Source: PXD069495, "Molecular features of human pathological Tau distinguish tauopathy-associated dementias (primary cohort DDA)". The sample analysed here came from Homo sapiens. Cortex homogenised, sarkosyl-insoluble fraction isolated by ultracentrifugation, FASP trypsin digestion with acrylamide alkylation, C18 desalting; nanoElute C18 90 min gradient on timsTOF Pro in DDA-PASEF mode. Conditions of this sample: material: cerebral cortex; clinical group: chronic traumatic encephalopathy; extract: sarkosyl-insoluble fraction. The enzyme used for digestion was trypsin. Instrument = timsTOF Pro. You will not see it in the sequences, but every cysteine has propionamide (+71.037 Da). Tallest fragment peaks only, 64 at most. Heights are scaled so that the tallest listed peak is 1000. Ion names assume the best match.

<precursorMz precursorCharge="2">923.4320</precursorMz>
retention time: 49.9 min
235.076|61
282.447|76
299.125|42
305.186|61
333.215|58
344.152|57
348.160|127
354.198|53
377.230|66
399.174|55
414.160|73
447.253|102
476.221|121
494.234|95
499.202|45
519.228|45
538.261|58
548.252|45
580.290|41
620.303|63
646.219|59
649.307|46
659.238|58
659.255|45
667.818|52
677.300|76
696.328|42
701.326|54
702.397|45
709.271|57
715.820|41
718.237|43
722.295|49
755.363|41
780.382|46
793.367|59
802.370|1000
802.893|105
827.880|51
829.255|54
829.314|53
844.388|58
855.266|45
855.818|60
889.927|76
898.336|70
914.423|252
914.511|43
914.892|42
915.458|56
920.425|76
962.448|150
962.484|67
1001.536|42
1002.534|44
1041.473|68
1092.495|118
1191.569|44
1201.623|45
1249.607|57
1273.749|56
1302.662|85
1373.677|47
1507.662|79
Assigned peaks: [(333.215, "y3+"), (667.818, "y12++"), (802.370, "y15++"), (755.363, "b8+"), (793.367, "y15-H2O++"), (914.423, "p-H2O++")]
Top hit: ELPGDSGVEFTHDESVK
Reliability: moderate